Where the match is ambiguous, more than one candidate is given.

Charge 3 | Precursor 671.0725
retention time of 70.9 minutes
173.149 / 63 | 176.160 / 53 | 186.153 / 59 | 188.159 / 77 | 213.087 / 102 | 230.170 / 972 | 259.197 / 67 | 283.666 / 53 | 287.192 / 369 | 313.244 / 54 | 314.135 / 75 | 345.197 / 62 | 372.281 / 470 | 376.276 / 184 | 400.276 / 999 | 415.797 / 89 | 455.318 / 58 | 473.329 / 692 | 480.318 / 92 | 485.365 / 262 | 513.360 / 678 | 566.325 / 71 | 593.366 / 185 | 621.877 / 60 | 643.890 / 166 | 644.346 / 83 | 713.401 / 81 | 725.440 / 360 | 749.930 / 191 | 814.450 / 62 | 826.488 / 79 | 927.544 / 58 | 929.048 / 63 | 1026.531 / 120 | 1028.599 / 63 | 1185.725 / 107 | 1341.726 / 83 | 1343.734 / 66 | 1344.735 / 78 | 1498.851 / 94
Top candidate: [TMT6plex]-GLIPDTPEEK[TMT6plex]PK[TMT6plex]
ID confidence: secure
Could also be: none in contention
Molecular formula: C83[13C]12H158N17[15N]3O26
Precursor mass error: -0.6 ppm
Matched intensity: 84%
Species: Mus musculus
Observed mass: 2010.196 Da
Stretches of unproven order: P4-D5, P7-E8
Marked peaks:
173.149 / 63 n/a | 176.160 / 53 n/a | 186.153 / 59 n/a | 188.159 / 77 n/a | 213.087 / 102 internal PD | 230.170 / 972 tag ion | 259.197 / 67 a1 | 283.666 / 53 n/a | 287.192 / 369 b1 | 313.244 / 54 n/a | 314.135 / 75 internal PDT | 345.197 / 62 n/a | 372.281 / 470 a2 | 376.276 / 184 y1 | 400.276 / 999 b2 | 415.797 / 89 y3²⁺ | 455.318 / 58 y2-H2O | 473.329 / 692 y2 | 480.318 / 92 y4²⁺ | 485.365 / 262 a3 | 513.360 / 678 b3 | 566.325 / 71 n/a | 593.366 / 185 y6²⁺ | 621.877 / 60 n/a | 643.890 / 166 y7²⁺ | 644.346 / 83 n/a | 713.401 / 81 internal PEEK[TMT6plex] | 725.440 / 360 b5 | 749.930 / 191 y9²⁺ | 814.450 / 62 n/a | 826.488 / 79 b6 | 927.544 / 58 n/a | 929.048 / 63 n/a | 1026.531 / 120 n/a | 1028.599 / 63 n/a | 1185.725 / 107 y6 | 1341.726 / 83 n/a | 1343.734 / 66 n/a | 1344.735 / 78 n/a | 1498.851 / 94 y9

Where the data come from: Species: Mus musculus. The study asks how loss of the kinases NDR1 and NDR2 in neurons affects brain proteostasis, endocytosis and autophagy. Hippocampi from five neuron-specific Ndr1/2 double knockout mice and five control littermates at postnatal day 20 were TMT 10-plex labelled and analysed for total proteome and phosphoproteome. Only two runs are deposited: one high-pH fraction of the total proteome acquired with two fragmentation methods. Recorded for this sample: strain: C57BL/6J background; material: hippocampus; time: postnatal day 20; extract: total proteome (phospho-enrichment flow-through), high-pH reversed-phase fraction; tmt mix: 5 control and 5 Ndr1/2 double knockout hippocampi; fraction: high-pH fraction 4. Cleaved with trypsin. The measurements used Orbitrap Eclipse as the mass spectrometer and HCD for fragmentation.